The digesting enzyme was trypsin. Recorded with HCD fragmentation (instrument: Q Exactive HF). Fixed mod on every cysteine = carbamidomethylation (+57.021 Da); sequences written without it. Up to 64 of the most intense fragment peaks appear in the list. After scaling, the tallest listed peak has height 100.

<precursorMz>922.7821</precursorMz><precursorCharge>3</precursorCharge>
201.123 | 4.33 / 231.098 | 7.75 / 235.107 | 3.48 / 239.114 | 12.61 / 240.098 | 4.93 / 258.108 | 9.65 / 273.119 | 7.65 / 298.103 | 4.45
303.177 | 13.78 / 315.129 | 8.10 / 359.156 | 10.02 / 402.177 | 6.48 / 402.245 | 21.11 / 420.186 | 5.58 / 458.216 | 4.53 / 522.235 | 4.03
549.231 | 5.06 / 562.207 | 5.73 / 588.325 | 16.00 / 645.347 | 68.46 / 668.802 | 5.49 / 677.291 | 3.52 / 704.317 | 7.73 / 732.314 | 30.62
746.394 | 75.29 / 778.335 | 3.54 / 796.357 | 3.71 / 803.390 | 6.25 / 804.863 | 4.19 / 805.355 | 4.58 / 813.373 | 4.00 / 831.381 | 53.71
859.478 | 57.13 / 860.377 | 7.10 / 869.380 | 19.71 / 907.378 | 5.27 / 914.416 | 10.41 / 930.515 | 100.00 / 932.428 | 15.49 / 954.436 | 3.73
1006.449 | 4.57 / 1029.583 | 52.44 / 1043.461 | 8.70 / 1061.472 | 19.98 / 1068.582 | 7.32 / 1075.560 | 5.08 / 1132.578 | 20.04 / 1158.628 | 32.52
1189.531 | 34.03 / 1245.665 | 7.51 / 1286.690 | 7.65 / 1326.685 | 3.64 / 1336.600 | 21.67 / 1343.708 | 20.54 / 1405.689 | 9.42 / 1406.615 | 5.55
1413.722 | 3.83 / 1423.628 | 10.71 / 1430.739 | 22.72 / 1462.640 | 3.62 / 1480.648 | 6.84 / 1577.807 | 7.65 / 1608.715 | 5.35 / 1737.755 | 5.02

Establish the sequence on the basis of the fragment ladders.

Converting the precursor at m/z 922.7821 (3+) to neutral mass gives 2765.324 Da.

y series, C-terminal end first, starting from the mass of water plus a proton (19.018):
y2 303.177: +284.159 = a gap, perhaps Q + R
y3 402.245: +99.068 = V
y4 588.325: +186.080 = W
y5 645.347: +57.022 = G
y6 746.394: +101.047 = T
y7 859.478: +113.084 = L/I
y8 930.515: +71.037 = A
y9 1029.583: +99.068 = V
y10 1158.628: +129.045 = E
y11 1286.690: +128.062 = Q
y12 1343.708: +57.018 = G
y13 1430.739: +87.031 = S
y14 1577.807: +147.068 = F
Delta mass, final y ion to intact peptide (MH+): 1188.52 = a gap (residues unknown)

b series from the N-terminal end, starting value H+ (1.007):
b2 239.114: +238.107 = a gap, perhaps H + T
b3 402.177: +163.063 = Y
b4 562.207: +160.030 = C(+57.02)
b6 732.314: +170.107 = a gap, perhaps A + V, or G + L/I
b7 831.381: +99.067 = V
b8 932.428: +101.047 = T
b9 1061.472: +129.044 = E
b10 1189.531: +128.059 = Q
b11 1336.600: +147.069 = F
b12 1423.628: +87.028 = S
b13 1480.648: +57.020 = G
b14 1608.715: +128.067 = Q
b15 1737.755: +129.040 = E

So far the sequence reads {238.107}YC{170.107}VTEQFSGQEVALTGWV{284.159}, with masses in place of the unread parts. Each L may be isoleucine.

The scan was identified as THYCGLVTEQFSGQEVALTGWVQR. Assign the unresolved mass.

238.107: TH, 238.107 by calculation
170.107: GL, 170.106 by calculation
284.159: QR, 284.160 by calculation
Whole peptide: calculated 2765.323 Da, measured 2765.324.

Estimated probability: 99%
Annotated peaks: 930.515: y8+; 746.394: y6+; 645.347: y5+; 859.478: y7+; 831.381: b7+; 1029.583: y9+; 1189.531: b10+; 1158.628: y10+; 732.314: b6+; 1430.739: y13+; 1336.600: b11+; 402.245: y3+; 1343.708: y12+; 1061.472: b9+; 869.380: b15++; 588.325: y4+; 932.428: b8+; 303.177: y2+; 239.114: b2+; 1423.628: b12+; 914.416: b8-H2O+; 359.156: int TEQ; 258.108: int EQ; 1043.461: b9-H2O+; 315.129: int GQE; 231.098: int TE; 704.317: a6+; 1286.690: y11+; 273.119: int SGQ; 1577.807: y14+; 860.377: b15-H2O++; 1480.648: b13+; 402.177: b3+; 803.390: a7+; 562.207: b4+; 420.186: int QFSG; 1406.615: b12-NH3+; 668.802: b11++; 1608.715: b14+; 1737.755: b15+; 240.098: int EQ-H2O; 201.123: int VT; 804.863: b14++; 522.235: b9-H2O++; 813.373: b7-H2O+; 1413.722: y13-NH3+; 954.436: b17++; 1326.685: y12-NH3+; 1462.640: b13-H2O+; 235.107: int FS